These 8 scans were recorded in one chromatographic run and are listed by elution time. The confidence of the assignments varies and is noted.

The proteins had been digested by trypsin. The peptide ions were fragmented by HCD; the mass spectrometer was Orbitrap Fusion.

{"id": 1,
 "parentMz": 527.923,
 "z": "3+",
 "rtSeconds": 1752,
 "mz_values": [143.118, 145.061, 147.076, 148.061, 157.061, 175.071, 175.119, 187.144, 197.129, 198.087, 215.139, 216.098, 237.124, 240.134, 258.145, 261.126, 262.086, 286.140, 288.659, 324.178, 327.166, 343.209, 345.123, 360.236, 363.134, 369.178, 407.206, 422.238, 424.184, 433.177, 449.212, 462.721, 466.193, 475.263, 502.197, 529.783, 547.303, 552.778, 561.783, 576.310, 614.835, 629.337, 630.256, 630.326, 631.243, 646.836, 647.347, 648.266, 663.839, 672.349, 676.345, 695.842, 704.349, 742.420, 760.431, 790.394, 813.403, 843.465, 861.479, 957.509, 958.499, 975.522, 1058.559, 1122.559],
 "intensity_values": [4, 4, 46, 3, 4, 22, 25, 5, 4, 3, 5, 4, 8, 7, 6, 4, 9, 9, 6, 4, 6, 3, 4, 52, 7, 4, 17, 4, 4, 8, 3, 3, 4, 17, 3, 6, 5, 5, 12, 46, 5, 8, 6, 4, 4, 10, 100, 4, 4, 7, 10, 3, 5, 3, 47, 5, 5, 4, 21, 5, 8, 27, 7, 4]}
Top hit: unknown

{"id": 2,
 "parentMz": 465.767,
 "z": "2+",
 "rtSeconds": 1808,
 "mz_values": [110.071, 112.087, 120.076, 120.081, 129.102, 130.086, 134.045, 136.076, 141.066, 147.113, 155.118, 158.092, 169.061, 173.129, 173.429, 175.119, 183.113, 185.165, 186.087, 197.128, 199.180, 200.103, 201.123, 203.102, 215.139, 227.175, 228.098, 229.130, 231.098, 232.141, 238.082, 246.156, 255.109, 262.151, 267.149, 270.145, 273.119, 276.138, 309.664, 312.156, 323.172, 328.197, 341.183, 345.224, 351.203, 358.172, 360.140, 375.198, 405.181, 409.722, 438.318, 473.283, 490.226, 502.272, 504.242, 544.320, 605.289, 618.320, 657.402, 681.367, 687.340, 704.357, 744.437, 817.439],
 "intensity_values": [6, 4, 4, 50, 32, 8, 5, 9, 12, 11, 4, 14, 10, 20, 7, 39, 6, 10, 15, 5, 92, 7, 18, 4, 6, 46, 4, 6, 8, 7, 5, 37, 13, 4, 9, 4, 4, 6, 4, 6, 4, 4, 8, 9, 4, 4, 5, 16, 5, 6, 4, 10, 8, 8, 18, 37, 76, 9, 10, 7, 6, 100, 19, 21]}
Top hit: LLVTEEAR (prob. 99%)
Chemical formula: C40H71N11O14
Monoisotopic mass: 929.5182 Da
Backbone bonds with an ion: 7 of 7
Protein match: ATP synthase subunit d, mitochondrial (BVRB_9g225490, A0A0J8B972)
Stretches of unproven order: none
Peak annotations:
- 112.087: immonium R-17
- 158.092: y(1)-17
- 173.129: VT-28 internal
- 175.119: y(1)
- 183.113: VT-18 internal
- 199.180: a(2)
- 201.123: VT internal
- 203.102: TE-28 internal
- 227.175: b(2)
- 229.130: y(2)-17
- 231.098: TE internal
- 246.156: y(2)
- 358.172: y(3)-17
- 360.140: TEE internal
- 375.198: y(3)
- 504.242: y(4)
- 605.289: y(5)
- 704.357: y(6)
- 817.439: y(7)
Likely interfering peptide: ANSLAQLGR, charge 2, m/z 465.26; its peaks: b(2) 186.087, y(2) 232.141, b(3) 273.119, y(3) 345.224, y(4) 473.283, y(5) 544.320, y(6) 657.402, y(7) 744.437

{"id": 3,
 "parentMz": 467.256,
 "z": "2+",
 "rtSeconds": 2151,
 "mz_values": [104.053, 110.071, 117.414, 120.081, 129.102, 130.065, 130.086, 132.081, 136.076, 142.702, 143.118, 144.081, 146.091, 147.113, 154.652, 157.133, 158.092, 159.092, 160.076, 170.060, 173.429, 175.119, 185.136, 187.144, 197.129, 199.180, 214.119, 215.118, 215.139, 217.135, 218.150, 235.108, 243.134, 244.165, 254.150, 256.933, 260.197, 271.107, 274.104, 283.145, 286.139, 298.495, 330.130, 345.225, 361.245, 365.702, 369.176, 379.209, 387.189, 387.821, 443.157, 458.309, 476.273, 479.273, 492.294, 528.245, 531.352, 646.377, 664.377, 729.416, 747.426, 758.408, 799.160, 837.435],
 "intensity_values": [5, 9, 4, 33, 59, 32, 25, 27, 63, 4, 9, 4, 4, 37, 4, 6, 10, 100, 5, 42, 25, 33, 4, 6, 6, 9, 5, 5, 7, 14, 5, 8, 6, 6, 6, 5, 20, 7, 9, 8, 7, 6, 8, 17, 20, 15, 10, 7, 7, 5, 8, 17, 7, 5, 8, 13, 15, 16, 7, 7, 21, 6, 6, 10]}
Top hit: not identified

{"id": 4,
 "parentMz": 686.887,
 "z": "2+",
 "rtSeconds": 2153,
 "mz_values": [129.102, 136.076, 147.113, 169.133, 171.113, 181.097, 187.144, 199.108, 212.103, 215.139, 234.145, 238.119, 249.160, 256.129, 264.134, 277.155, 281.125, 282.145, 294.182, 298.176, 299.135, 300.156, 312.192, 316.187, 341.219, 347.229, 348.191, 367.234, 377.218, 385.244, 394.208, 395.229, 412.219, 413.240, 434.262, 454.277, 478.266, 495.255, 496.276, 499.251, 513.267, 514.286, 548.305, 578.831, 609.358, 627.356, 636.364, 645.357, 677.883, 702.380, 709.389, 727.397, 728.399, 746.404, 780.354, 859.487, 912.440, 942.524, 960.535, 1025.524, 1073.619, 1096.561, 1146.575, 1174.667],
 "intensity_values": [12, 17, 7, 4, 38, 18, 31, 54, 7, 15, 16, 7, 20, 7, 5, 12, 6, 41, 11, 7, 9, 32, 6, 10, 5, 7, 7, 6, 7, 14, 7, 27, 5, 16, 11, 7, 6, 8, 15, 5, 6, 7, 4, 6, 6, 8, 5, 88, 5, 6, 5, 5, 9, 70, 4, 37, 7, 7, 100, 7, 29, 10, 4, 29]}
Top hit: no reliable match

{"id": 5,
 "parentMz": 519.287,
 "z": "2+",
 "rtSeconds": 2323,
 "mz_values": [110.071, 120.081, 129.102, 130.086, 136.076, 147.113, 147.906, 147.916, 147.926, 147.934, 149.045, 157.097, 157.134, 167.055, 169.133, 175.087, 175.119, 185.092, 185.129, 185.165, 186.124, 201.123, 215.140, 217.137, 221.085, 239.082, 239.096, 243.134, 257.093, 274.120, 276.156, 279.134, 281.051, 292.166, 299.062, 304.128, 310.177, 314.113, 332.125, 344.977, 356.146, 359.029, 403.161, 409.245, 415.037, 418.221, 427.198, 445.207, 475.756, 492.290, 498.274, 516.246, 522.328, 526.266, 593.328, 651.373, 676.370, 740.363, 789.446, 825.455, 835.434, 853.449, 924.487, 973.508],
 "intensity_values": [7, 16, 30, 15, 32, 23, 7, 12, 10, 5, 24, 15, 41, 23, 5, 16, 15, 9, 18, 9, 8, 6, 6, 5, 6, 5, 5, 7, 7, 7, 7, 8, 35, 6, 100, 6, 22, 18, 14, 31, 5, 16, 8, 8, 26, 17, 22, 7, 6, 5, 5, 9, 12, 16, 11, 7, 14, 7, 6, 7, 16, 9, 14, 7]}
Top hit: LSWELVYK (prob. 98%)
Chemical formula: C51H76N10O13
Monoisotopic mass: 1036.5593 Da
Backbone bonds with an ion: 7 of 7
Protein match: glutathione transferase (BVRB_008080, A0A0J8B382)
Stretches of unproven order: none
Peak annotations:
- 129.102: y(1)-18
- 130.086: y(1)-17
- 136.076: immonium Y
- 147.113: y(1)
- 201.123: b(2)
- 292.166: y(2)-18
- 310.177: y(2)
- 409.245: y(3)
- 516.246: b(4)
- 522.328: y(4)
- 651.373: y(5)
- 924.487: y(7)

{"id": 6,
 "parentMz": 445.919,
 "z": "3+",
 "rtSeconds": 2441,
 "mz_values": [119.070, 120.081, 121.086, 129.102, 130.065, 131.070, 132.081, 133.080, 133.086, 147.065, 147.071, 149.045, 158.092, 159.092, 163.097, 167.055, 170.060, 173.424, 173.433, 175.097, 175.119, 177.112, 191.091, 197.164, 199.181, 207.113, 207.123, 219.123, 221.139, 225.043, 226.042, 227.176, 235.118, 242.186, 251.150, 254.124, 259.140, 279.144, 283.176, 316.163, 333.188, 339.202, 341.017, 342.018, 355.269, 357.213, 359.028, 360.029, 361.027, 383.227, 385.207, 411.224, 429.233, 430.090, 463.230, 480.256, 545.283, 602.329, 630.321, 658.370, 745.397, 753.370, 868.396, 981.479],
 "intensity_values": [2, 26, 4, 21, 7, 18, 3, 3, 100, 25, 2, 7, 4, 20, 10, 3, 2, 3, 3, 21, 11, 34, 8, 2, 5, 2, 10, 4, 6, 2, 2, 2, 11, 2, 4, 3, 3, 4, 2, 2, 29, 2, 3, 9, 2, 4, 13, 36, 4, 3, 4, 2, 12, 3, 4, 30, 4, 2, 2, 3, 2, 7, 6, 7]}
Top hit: ILKIDSWFGTR (prob. 98%)
Chemical formula: C63H98N16O16
Monoisotopic mass: 1334.7347 Da
Backbone bonds with an ion: 7 of 10
Protein match: Large ribosomal subunit protein uL6 alpha-beta domain-containing protein (BVRB_3g050740, A0A0J8FKL0)
Stretches of unproven order: S6-W7, G9-T10
Peak annotations:
- 120.081: immonium F
- 121.086: immonium F M+1
- 158.092: y(1)-17
- 159.092: immonium W
- 175.119: y(1)
- 199.181: a(2)
- 227.176: b(2)
- 259.140: y(2)-17
- 316.163: y(3)-17
- 333.188: y(3)
- 355.269: b(3)
- 357.213: KID internal
- 463.230: y(4)-17
- 480.256: y(4)
- 753.370: y(6)
- 868.396: y(7)
- 981.479: y(8)

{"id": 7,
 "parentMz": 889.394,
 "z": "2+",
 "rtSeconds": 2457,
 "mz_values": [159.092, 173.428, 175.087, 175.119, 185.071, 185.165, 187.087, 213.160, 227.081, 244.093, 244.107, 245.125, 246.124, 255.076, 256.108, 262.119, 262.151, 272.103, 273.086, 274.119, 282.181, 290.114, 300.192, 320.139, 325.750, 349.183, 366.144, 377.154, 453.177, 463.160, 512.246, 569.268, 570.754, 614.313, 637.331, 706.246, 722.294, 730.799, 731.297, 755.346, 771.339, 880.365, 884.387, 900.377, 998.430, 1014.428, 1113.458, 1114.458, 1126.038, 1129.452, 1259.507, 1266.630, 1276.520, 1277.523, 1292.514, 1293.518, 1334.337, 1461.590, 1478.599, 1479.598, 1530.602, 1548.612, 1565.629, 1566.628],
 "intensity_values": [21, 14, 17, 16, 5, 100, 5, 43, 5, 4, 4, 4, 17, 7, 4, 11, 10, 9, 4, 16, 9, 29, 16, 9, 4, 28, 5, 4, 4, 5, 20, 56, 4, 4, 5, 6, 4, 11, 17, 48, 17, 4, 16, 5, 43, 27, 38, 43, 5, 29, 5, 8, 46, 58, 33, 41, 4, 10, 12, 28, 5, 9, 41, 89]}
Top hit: unknown

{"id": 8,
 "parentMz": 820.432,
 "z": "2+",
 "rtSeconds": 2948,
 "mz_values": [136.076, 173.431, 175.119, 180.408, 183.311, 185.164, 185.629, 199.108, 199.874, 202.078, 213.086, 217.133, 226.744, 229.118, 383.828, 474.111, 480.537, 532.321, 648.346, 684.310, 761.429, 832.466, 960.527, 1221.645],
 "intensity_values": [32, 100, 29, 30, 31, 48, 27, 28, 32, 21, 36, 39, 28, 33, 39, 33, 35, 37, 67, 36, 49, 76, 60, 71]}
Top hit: no peptide assigned